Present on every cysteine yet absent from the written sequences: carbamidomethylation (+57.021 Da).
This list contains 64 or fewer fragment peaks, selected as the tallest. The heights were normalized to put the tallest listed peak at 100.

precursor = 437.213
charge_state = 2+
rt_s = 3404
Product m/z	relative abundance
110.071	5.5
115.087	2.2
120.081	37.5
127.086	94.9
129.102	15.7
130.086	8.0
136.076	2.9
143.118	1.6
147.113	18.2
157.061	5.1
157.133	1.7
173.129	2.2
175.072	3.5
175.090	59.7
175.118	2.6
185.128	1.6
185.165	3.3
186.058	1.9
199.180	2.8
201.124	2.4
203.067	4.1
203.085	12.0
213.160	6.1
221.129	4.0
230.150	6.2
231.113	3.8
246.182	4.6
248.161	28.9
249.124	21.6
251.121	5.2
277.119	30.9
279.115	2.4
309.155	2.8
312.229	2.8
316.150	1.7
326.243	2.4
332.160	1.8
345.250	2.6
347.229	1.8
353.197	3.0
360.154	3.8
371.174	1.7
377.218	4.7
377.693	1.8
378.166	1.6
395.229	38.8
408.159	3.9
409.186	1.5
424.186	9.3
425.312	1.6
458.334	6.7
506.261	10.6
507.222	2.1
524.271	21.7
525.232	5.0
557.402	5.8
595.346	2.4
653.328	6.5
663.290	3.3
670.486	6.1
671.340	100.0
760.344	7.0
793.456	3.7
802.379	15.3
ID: AMFEFTK, 99%
Molecular formula: C41H60N8O11S; Theoretical neutral mass: 872.4102 Da; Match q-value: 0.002; Order not shown by the fragments: none
Annotation: imm(F) (120.08); y1-18 (129.10); y1-17 (130.09); y1 (147.11); a2 (175.09); b2 (203.09); int FT-28 (221.13); y2-18 (230.15); int FT-18 (231.11); y2 (248.16); int FT (249.12); int MF-28 (251.12); int FE (277.12); int MF (279.12); int EFT-18 (360.15); y3-18 (377.22); int EFT (378.17); y3 (395.23); int MFE (408.16); int FEF (424.19); y4-18 (506.26); y4 (524.27); int FEFT (525.23); y5-18 (653.33); y5 (671.34); y6 (802.38)

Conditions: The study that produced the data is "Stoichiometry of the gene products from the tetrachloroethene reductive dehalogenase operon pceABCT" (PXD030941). The digesting enzyme was trypsin. For these measurements the instrument was Orbitrap Exploris 480.